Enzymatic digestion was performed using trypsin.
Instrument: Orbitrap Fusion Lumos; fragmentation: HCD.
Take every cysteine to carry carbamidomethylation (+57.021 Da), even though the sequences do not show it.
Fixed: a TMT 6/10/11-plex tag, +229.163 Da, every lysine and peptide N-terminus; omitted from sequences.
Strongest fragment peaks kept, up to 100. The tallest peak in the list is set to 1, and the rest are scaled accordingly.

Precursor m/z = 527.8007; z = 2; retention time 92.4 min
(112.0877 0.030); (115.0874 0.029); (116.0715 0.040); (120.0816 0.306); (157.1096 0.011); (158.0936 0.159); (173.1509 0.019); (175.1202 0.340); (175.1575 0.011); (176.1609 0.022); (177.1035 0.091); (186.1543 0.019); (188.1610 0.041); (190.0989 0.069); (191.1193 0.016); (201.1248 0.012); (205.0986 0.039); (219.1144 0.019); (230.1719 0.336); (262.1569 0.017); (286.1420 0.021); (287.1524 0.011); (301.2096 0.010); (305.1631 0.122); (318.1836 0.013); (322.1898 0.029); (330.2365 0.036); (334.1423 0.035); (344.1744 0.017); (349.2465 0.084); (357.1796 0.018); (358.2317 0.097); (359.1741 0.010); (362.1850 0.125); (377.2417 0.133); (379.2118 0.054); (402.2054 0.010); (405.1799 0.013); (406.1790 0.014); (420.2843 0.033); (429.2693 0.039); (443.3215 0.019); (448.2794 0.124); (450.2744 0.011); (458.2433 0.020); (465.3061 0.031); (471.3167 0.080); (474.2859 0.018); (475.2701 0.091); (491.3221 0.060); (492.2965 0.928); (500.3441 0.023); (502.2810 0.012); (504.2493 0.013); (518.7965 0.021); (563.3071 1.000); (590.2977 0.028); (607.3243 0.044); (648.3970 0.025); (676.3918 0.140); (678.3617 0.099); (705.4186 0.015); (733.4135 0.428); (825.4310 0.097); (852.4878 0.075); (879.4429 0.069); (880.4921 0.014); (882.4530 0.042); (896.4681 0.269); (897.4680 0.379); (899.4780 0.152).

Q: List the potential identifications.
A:
#1 FADLGFR - 0.99

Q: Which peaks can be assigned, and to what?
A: {"y1": 175.1202, "y2": 322.1898, "y3": 379.2118, "y4": 492.2965, "y5": 607.3243, "y6": 678.3617, "b1": 377.2417, "b2": 448.2794, "b3": 563.3071, "b4": 676.3918, "b5": 733.4135, "y1-H2O": 157.1096, "y1-NH3": 158.0936, "y2-NH3": 305.1631, "y3-NH3": 362.1850, "y4-H2O": 474.2859, "y4-NH3": 475.2701, "y5-NH3": 590.2977, "a1": 349.2465, "a2": 420.2843, "a4": 648.3970, "a5": 705.4186, "precursor-H2O(2+)": 518.7965, "GF-CO internal": 177.1035, "GF internal": 205.0986, "DLG internal": 286.1420, "LGF internal": 318.1836, "ADLG internal": 357.1796, "imm R-NH3": 112.0877, "imm F": 120.0816, "tag ion": 230.1719}

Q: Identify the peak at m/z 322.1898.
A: The peak at m/z 322.1898 is assigned to y2, which represents the last 2 residues (FR), charge 1+.

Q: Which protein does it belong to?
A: Carbamoyl phosphate synthase large chain (carB, B8FT10), residues 963 to 969.

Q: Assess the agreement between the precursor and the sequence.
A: The expected m/z is 527.7978, making the error +5.5 ppm.

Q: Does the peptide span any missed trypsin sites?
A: Missed cleavages: none.